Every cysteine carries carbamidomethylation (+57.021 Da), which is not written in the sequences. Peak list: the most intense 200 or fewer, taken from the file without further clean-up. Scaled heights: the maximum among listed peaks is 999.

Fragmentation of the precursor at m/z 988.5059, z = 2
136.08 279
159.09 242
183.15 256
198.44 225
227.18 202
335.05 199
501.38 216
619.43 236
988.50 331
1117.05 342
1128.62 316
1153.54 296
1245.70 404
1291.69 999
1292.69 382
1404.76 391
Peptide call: GEADQAIYQLETAVGAAIR
Posterior probability: 0.60
Precursor neutral mass: 1974.997 Da
Assignments: 136.08 (imm Y) | 1128.62 (y11) | 1291.69 (y12) | 1292.69 (y12 isotope) | 1404.76 (y13)

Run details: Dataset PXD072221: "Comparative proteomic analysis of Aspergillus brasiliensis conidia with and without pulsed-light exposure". Species of origin: Aspergillus brasiliensis CBS 101740. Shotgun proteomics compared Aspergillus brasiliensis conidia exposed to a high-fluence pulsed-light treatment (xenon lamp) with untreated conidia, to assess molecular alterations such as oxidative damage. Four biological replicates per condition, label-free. The enzyme used for digestion was trypsin. Run on Q Exactive HF.